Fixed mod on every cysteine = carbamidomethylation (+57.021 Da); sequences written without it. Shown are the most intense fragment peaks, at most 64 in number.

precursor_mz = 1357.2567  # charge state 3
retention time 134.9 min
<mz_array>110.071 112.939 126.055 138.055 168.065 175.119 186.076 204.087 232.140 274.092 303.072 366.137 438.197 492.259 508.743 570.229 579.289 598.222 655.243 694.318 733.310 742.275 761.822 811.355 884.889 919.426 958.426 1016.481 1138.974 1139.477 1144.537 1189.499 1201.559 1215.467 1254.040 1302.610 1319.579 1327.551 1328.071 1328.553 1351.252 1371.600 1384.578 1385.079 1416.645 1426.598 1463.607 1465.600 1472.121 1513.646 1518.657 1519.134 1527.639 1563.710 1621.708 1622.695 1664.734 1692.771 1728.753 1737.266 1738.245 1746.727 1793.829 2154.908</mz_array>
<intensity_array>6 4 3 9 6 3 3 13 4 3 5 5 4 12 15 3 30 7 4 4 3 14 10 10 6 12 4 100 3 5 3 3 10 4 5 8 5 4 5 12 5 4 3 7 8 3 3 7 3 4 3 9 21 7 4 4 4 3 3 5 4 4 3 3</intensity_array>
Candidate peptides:
1. DNSGSHGSPTSGMLHGVFFSCNTEFNTGQPPQDSPYGR - 99%
Formula: C172H249N51O61S2; Theoretical neutral mass: 4068.7391 Da; Error: +2.2 ppm; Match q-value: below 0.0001; Neutral mass: 4068.748 Da
Assignments: 175.119 y1; 232.140 y2; 492.259 y4; 579.289 y5; 694.318 y6; 919.426 y8; 1016.481 y9; 508.743 y9^2; 1144.537 y10; 1201.559 y11; 1302.610 y12; 1416.645 y13; 1563.710 y14; 1692.771 y15; 1793.829 y16; 2154.908 y19; 1371.600 y24^2; 1664.734 y30^2; 598.222 b6; 655.243 b7; 742.275 b8; 1215.467 b13; 1328.553 b14; 1465.600 b15; 733.310 b15^2; 761.822 b16^2; 1621.708 b17; 811.355 b17^2; 884.889 b18^2; 958.426 b19^2; 1138.974 b22^2; 1189.499 b23^2; 1327.551 b25^2; 1384.578 b26^2; 1463.607 b28^2; 1527.639 b29^2; 1513.646 y27-17^2; 1426.598 b27-17^2; 1519.134 b29-17^2; 570.229 a6; 1351.252 precursor-18^3; 438.197 internal PPQD; 110.071 imm H; 1139.477 b22^2+i; 1385.079 b26^2+i

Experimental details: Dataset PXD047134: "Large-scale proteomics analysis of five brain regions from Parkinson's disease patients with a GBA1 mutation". Taxon: Homo sapiens. Recorded for this sample: material: brain tissue; clinical group: idiopathic Parkinson's disease. enzyme=trypsin. The instrument in this experiment was Q Exactive HF; ions were fragmented by HCD.